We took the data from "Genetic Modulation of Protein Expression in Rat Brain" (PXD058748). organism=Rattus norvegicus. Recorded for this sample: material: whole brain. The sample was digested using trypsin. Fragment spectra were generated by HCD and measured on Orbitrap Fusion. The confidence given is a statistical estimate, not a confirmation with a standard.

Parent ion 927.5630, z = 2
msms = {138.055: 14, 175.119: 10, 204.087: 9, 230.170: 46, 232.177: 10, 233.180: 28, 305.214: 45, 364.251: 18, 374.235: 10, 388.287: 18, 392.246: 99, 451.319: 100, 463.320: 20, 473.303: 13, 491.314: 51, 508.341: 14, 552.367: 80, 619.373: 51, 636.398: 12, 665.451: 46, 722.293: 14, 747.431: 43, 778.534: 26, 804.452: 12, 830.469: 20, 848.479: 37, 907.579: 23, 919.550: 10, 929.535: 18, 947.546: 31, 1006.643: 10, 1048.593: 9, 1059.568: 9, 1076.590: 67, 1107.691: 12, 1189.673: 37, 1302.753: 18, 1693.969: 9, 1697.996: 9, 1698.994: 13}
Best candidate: [TMTpro]-SVQQTVELLTK[TMTpro]
Est. probability: 0.99
Lower-ranked matches: none
Modifications: a TMTpro tag on the N-terminus and a TMTpro tag on K11
Theoretical neutral mass: 1853.1119 Da
Precursor mass error: -0.2 ppm
Explained intensity: 80%
Cleavages seen: 10 of 10
Source protein: Mediator of RNA polymerase II transcription subunit 20 (Med20, Q5XIE9)
Protein positions: 16-26
Taxon: Rattus norvegicus
Observed mass: 1853.111 Da
Assigned peaks: 305.214 whole tag, 364.251 a1, 392.246 b1, 451.319 y1, 463.320 a2, 473.303 b2-H2O, 491.314 b2, 552.367 y2, 619.373 b3, 665.451 y3, 747.431 b4, 778.534 y4, 830.469 b5-H2O, 848.479 b5, 907.579 y5, 919.550 a6, 929.535 b6-H2O, 947.546 b6, 1006.643 y6, 1048.593 a7, 1059.568 b7-NH3, 1076.590 b7, 1107.691 y7, 1189.673 b8, 1302.753 b9